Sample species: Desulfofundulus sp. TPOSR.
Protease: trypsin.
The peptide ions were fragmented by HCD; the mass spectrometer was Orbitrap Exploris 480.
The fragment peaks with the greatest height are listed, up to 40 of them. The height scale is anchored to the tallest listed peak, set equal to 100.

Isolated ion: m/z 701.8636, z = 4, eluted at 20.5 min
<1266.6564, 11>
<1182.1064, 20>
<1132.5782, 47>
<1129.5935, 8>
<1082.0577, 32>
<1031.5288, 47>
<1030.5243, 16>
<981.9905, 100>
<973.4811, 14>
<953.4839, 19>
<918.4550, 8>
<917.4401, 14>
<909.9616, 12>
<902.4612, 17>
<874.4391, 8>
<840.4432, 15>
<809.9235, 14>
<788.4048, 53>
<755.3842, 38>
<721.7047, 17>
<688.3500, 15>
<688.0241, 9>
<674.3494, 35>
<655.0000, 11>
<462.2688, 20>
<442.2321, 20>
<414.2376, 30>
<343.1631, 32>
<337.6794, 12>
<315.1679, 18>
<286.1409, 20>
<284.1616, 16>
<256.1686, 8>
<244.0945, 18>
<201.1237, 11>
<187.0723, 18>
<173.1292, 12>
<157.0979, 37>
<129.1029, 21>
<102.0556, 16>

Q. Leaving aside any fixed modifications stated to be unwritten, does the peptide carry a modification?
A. Modifications to report: none.

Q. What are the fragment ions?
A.
  462.2688 y4+
  674.3494 y6+ +PD
  337.6794 y6++
  788.4048 y7+ +N
  917.4401 y8+ +E
  1030.5243 y9+ +L
  1129.5935 y10+ +V
  1266.6564 y11+ +H
  809.9235 y14++ +SHK
  874.4391 y15++ +E
  909.9616 y16++ +A
  953.4839 y17++ +S
  981.9905 y18++ +G
  655.0000 y18+++
  1031.5288 y19++ +V
  688.0241 y19+++
  1082.0577 y20++ +T
  721.7047 y20+++
  1132.5782 y21++ +T
  755.3842 y21+++
  1182.1064 y22++ +V
  840.4432 y24+++ +GV
  902.4612 y26+++ +GE
  157.0979 b2+ +VG
  286.1409 b3+ +E
  343.1631 b4+ +G
  442.2321 b5+ +V
  973.4811 y18-NH3++
  129.1029 a2+
  315.1679 a4+
  414.2376 a5+
  173.1292 internal-VT-CO
  187.0723 internal-GE
  201.1237 internal-VT
  244.0945 internal-EN
  256.1686 internal-GVV
  102.0556 imm(E)

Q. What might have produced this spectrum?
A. VGEGVVTTVGSAESHKHVLENPDSISR, probability 99%

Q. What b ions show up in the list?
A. b2, b3, b4 and b5.